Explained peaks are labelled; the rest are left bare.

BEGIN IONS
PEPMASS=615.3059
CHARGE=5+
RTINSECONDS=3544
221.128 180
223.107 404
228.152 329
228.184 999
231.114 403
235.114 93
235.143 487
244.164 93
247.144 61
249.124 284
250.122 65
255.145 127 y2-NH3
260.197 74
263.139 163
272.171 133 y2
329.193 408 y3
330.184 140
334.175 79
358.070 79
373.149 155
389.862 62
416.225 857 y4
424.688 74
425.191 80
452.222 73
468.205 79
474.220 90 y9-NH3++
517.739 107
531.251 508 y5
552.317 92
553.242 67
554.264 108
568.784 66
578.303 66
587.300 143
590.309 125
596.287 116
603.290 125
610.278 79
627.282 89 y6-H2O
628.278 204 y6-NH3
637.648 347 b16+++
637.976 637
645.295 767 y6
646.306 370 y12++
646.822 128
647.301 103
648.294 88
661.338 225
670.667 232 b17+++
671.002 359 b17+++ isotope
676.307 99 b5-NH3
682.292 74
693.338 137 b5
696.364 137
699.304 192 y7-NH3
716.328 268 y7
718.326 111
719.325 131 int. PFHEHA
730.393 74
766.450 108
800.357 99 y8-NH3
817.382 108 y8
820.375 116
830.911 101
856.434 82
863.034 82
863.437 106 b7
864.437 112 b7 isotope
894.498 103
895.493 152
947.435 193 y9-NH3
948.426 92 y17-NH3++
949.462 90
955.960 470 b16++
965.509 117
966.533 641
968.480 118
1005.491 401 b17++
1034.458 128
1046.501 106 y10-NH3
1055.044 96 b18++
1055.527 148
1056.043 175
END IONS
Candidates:
1. (+57.02)-SYWKALGISPFHEHAEVVFTANDSGPR (50%)
2. SYWK(+57.02)ALGISPFHEHAEVVFTANDSGPR (20%)
3. none of these (30%)
Neutral mass: 3071.493 Da

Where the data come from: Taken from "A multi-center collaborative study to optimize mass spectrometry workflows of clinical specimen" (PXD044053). Biological source: Homo sapiens. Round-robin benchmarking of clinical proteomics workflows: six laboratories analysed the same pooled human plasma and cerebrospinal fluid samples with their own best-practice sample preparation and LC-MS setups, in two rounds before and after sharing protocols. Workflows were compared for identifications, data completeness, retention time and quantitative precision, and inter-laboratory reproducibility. Proteins were cut into peptides with trypsin. Acquired with HCD fragmentation.